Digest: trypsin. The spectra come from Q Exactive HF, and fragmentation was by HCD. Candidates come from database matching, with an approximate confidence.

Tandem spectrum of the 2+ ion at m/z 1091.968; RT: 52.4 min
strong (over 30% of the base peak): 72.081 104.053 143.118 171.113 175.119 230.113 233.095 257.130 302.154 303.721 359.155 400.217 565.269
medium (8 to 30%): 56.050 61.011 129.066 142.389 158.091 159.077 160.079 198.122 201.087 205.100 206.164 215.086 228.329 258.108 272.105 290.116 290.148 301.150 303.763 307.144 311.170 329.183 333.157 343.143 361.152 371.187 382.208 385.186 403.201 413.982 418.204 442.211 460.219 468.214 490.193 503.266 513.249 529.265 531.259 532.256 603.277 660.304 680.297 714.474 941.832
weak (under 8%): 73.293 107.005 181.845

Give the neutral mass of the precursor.
2181.921 Da, obtained as 2 × (m/z − 1.00728).

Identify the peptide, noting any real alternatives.
* AVMTGAELDEMPEEDFQDR (prob. 99%)

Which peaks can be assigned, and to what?
* 175.119 = y1
* 290.148 = y2
* 418.204 = y3
* 565.269 = y4
* 680.297 = y5
* 171.113 = b2
* 302.154 = b3
* 403.201 = b4
* 460.219 = b5
* 531.259 = b6
* 660.304 = b7
* 158.091 = y1-17
* 385.186 = b4-18
* 442.211 = b5-18
* 513.249 = b6-18
* 143.118 = a2
* 503.266 = a6
* 129.066 = internal GA
* 159.077 = internal TG
* 201.087 = internal AE
* 205.100 = internal MT-28
* 215.086 = internal MT-18
* 230.113 = internal TGA
* 233.095 = internal MT
* 258.108 = internal GAE
* 272.105 = internal MTG-18
* 290.116 = internal MTG
* 359.155 = internal TGAE
* 361.152 = internal MTGA
* 72.081 = V immonium
* 104.053 = M immonium

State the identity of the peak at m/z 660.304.
At m/z 660.304: b7, corresponding to the first 7 residues (AVMTGAE), charge 1+.

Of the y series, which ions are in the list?
y1, y2, y3, y4 and y5.

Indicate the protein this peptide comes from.
P-type Ca(2+) transporter (pacL, A0A3F3H4F5), residues 573 to 591.

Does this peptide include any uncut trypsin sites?
It has none.